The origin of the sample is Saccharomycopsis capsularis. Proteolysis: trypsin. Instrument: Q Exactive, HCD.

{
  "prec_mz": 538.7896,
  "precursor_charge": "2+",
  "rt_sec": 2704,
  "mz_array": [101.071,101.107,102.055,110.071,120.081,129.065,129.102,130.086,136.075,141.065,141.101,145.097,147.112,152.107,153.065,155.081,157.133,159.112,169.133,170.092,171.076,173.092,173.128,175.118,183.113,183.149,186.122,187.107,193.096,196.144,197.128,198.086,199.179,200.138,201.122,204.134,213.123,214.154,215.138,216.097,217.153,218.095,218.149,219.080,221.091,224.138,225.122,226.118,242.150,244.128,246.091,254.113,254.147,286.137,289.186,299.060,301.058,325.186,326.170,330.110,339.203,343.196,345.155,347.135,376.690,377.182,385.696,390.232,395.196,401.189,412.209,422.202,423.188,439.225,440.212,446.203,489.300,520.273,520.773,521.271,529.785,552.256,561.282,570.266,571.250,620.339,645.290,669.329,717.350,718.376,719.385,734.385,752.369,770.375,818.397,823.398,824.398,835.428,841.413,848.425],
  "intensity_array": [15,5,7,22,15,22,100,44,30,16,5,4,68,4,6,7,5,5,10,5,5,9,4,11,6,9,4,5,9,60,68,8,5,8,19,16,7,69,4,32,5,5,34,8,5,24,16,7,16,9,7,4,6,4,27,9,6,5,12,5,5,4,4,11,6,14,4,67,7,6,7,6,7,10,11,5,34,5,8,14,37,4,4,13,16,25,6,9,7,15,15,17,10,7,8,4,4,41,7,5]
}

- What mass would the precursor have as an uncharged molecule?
  Neutral mass = 2 × (m/z − 1.00728) = 1075.565 Da.

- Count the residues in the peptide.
  The peptide is 10 residues long.

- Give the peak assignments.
  147.11 = y(1) +K; 218.15 = y(2) +A; 289.19 = y(3) +A; 390.23 = y(4) +T; 489.30 = y(5) +V; 620.34 = y(6) +M; 734.39 = y(7) +N; 835.43 = y(8) +T; 242.15 = b(2) +QL; 343.20 = b(3) +T; 129.10 = y(1)-18; 130.09 = y(1)-17; 200.14 = y(2)-18; 201.12 = y(2)-17; 717.35 = y(7)-17; 818.40 = y(8)-17; 224.14 = b(2)-18; 225.12 = b(2)-17; 325.19 = b(3)-18; 326.17 = b(3)-17; 439.23 = b(4)-18; 440.21 = b(4)-17; 570.27 = b(5)-18; 571.25 = b(5)-17; 669.33 = b(6)-18; 770.38 = b(7)-18; 841.41 = b(8)-18; 101.07 = a(1); 214.15 = a(2); 529.79 = parent-18^2; 145.10 = internal TA-28; 155.08 = internal TA-18; 173.09 = internal TA; 197.13 = internal LT-18; 198.09 = internal TN-18; 215.14 = internal LT; 216.10 = internal TN; 218.10 = internal NM-28; 226.12 = internal TAA-18; 244.13 = internal TAA; 246.09 = internal NM; 345.16 = internal NMV; 347.14 = internal TNM; 446.20 = internal TNMV; 101.11 = K immonium

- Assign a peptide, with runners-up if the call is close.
  QLTNMVTAAK, 0.99

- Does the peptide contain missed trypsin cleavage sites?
  No.

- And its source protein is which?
  5-methyltetrahydropteroyltriglutamate--homocysteine S-methyltransferase (DASC09_046730, A0AAV5QT74, Saccharomycopsis crataegensis), residues 748 to 757.

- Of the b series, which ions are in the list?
  b2 and b3.